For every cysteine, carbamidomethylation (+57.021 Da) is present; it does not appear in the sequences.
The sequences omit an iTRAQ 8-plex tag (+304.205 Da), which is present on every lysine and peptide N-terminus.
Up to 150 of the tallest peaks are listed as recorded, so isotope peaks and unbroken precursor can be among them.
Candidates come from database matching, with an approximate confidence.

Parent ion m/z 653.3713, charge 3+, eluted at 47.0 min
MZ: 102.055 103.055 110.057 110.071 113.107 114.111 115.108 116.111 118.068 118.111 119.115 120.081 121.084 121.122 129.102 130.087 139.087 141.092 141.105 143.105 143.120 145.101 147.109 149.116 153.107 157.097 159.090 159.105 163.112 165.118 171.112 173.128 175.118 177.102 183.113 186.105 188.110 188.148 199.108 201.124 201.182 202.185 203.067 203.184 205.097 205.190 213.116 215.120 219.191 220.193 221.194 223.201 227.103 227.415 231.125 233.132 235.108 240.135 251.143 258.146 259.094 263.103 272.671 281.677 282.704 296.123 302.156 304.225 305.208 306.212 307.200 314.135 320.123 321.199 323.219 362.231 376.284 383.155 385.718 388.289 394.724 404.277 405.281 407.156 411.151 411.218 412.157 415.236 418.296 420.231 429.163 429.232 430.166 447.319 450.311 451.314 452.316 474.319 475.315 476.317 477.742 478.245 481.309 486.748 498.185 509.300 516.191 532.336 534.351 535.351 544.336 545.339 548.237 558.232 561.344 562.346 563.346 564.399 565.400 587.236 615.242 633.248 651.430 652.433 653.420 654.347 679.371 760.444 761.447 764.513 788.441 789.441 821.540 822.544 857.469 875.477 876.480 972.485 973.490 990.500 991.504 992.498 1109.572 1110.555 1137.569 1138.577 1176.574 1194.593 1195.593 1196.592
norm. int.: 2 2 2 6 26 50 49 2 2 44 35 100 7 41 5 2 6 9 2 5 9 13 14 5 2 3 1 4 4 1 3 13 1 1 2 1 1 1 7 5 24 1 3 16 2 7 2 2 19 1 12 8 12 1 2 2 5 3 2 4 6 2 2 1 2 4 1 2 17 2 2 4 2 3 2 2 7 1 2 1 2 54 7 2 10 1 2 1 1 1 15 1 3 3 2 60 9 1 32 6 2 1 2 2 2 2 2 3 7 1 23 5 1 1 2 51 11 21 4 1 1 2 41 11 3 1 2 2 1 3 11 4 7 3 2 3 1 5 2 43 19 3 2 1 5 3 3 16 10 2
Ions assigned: 451.31 -> y1 +K | 564.40 -> y2 +L | 282.70 -> y2 2+ | 651.43 -> y3 +S | 764.51 -> y4 +I | 821.54 -> y5 +G | 404.28 -> b1 +V | 475.32 -> b2 +A | 562.35 -> b3 +S | 788.44 -> b5 +PE | 875.48 -> b6 +S | 990.50 -> b7 +D | 1137.57 -> b8 +F | 1194.59 -> b9 +G | 544.34 -> b3-H2O | 857.47 -> b6-H2O | 972.49 -> b7-H2O | 1176.57 -> b9-H2O | 376.28 -> a1 | 447.32 -> a2 | 534.35 -> a3 | 760.44 -> a5 | 1109.57 -> a8 | 171.11 -> internal GI | 173.13 -> internal IS-CO | 177.10 -> internal FG-CO | 183.11 -> internal IS-H2O | 199.11 -> internal PE-CO | 201.12 -> internal IS | 203.07 -> internal SD | 205.10 -> internal FG | 227.10 -> internal PE | 235.11 -> internal DF-CO | 240.14 -> internal GIS-H2O | 258.15 -> internal GIS | 263.10 -> internal DF | 296.12 -> internal SPE-H2O | 314.14 -> internal SPE | 320.12 -> internal DFG | 407.16 -> internal SDFG | 633.25 -> internal PESDFG | 102.06 -> Imm-E | 305.21 -> tag ion | 113.11 -> reporter ion | 114.11 -> reporter ion | 115.11 -> reporter ion | 116.11 -> reporter ion | 118.11 -> reporter ion | 119.12 -> reporter ion | 121.12 -> reporter ion | 306.21 -> tag ion isotope | 405.28 -> b1 isotope | 452.32 -> y1 isotope | 476.32 -> b2 isotope | 535.35 -> a3 isotope | 545.34 -> b3-H2O isotope | 563.35 -> b3 isotope | 565.40 -> y2 isotope | 652.43 -> y3 isotope | 761.45 -> a5 isotope | 789.44 -> b5 isotope | 822.54 -> y5 isotope | 876.48 -> b6 isotope | 973.49 -> b7-H2O isotope | 991.50 -> b7 isotope | 1138.58 -> b8 isotope | 1195.59 -> b9 isotope | 1196.59 -> b9 2nd isotope
Sequence: VASPESDFGISLK, very high
Modified residues: only the fixed ones
Theoretical neutral mass: 1957.0982 Da
Precursor error: -3.1 ppm
Cleavages seen: 11 of 12
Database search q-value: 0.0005
Observed mass: 1957.092 Da
Peptide ends: one end was not made by the enzyme
Stretches of unproven order: P4-E5

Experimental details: Sample from Capra hircus. Sample details: strain: Anhui white goat; material: ovary; itraq mix: prepubertal and pubertal ovaries. Cleaved with trypsin. Source instrument: Q Exactive HF.